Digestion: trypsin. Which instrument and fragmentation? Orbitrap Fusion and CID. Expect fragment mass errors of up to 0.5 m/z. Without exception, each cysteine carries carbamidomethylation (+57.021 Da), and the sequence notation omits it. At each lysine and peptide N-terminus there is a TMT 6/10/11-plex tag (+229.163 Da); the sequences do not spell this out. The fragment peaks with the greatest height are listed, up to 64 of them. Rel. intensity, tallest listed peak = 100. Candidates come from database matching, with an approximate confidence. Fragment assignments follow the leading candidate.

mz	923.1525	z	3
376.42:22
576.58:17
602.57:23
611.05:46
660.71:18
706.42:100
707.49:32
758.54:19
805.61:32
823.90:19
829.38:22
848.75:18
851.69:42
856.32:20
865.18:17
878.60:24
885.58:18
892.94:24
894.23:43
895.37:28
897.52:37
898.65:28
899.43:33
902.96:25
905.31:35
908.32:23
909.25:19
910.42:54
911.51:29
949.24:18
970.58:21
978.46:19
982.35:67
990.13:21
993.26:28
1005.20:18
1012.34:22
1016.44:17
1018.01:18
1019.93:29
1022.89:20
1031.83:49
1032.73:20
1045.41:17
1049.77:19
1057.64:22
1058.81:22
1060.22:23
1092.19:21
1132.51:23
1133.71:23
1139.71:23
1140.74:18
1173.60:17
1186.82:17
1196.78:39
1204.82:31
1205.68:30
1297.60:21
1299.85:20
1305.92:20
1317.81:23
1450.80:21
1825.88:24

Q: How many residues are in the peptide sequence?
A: The peptide is 20 residues long.

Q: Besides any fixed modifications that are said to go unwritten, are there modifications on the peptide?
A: None.

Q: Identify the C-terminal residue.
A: The residue is lysine (K).

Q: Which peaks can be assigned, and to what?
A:
y1: 376.42
y4: 706.42
y5: 805.61
y7: 1057.64
y8: 1204.82
y9: 1317.81
b5: 758.54
b9^2: 611.05
b11: 1450.80
b13^2: 856.32
b14: 1825.88
b15^2: 982.35
b16^2: 1031.83
b17^2: 1060.22
b19^2: 1196.78
y8-H2O: 1186.82
y9-H2O: 1299.85
b16-H2O^2: 1022.89
y4 isotope: 707.49

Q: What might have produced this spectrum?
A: LQSSLTCNSMVLFDHVGCLK
Reliability: secure

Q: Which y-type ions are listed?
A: y1, y4, y5, y7, y8 and y9.

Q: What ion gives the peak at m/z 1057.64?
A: Ion: y7. m/z: 1057.64. Corresponds to the last 7 residues (DHVGCLK), charge 1+.

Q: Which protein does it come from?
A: DNA topoisomerase 2-alpha (Top2a, Q01320), residues 990 to 1009.

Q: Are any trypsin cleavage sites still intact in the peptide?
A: Missed sites: 0.